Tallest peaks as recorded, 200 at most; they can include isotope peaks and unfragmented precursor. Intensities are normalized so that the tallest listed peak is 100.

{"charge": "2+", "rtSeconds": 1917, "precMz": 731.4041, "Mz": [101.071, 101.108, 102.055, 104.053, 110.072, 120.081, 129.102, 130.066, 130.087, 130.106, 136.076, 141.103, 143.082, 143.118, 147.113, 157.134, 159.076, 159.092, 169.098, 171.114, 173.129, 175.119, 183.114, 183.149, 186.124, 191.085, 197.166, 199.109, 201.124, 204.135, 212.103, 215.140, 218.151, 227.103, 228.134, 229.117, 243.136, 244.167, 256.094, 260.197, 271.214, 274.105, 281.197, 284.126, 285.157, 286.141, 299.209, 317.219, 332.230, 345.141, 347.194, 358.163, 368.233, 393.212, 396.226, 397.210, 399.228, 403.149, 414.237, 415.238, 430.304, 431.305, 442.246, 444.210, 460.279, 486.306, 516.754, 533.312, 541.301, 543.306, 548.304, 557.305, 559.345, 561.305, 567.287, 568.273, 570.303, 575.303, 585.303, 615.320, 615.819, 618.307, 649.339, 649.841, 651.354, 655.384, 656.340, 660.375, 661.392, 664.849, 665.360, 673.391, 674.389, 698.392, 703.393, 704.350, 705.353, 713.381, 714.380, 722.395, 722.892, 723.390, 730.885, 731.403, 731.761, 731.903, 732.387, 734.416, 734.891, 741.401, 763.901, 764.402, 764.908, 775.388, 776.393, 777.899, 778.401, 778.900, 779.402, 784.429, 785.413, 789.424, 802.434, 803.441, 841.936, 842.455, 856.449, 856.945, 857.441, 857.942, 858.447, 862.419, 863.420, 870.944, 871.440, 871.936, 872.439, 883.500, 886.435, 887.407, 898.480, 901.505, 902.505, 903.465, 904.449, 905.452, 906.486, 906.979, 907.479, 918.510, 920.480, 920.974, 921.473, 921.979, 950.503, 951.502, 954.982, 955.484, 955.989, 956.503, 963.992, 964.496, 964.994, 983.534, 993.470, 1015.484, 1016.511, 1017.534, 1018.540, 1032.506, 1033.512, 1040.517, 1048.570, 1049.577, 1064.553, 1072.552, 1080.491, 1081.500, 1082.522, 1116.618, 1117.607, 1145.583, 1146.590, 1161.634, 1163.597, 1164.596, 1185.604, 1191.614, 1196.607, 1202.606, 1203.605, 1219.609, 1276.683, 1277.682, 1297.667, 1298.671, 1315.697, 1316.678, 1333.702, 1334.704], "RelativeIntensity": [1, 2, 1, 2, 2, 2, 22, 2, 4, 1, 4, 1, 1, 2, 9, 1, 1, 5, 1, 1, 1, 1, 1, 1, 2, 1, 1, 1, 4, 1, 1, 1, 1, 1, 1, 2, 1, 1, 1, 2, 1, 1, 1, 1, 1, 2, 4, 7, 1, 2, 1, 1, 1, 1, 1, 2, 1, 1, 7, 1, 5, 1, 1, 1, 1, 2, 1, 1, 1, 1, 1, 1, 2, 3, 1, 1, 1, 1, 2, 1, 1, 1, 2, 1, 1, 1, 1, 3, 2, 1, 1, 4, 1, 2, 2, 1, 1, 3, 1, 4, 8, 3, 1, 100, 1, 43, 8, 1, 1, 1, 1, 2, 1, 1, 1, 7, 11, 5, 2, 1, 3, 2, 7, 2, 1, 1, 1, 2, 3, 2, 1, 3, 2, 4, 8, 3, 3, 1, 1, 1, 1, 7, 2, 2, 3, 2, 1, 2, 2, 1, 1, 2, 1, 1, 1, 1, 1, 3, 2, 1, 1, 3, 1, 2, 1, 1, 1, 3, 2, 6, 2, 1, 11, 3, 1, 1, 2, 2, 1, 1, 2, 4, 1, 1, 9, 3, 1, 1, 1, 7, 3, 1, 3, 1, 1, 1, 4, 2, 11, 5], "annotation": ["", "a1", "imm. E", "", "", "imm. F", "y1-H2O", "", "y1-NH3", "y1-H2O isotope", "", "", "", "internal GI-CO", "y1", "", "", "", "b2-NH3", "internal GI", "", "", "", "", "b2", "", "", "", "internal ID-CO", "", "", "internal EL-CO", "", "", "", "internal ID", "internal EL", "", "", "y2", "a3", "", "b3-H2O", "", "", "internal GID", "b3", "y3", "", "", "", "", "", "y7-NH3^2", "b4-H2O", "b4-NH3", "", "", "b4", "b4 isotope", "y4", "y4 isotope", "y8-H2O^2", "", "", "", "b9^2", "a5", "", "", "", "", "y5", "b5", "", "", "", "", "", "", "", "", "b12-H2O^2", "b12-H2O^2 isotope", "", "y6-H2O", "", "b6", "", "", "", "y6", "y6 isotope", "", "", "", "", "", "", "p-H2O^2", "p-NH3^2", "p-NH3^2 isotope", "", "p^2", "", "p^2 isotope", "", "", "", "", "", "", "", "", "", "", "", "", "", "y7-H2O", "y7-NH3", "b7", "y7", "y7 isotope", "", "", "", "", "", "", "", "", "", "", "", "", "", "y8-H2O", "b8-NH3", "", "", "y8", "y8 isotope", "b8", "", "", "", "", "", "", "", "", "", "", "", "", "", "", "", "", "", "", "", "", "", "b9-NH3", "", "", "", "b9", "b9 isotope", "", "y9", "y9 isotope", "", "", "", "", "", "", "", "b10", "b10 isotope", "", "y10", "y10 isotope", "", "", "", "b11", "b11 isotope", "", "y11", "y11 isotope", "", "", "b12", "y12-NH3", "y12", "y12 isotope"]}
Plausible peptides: {"KGIDFVENELGLK": 0.99}
Molecular formula: C66H108N16O21
Calculated monoisotopic mass: 1460.7875 Da
Precursor error: +4.2 ppm
Protein: N(4)-bis(aminopropyl)spermidine synthase C-terminal domain-containing protein (MMP1657, Q6LWQ1)
Residues: 93-105
Species: Methanococcus maripaludis
Observed mass: 1460.794 Da
Residues whose order the peaks leave open: none
Apparently also in the isolation window: GSSGSTRPLRTEVPEWVSMSAEDIEAK, charge 4, m/z 730.61; its peaks: 218.151 [y2] | 347.194 [y3] | 460.279 [y4] | 575.303 [y5] | 704.350 [y6] | 775.388 [y7] | 862.419 [y8] | 1080.491 [y10]

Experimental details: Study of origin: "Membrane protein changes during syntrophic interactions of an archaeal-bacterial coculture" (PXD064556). The study's record names Nitratidesulfovibrio vulgaris str. Hildenborough and Methanococcus maripaludis S2. Conditions of this sample: treatment: monoculture; material: whole cells; medium: CCMA medium, anaerobic, 37 °C; time: stationary phase. enzyme=trypsin. MS instrument: Orbitrap Exploris 480 | fragmentation: HCD.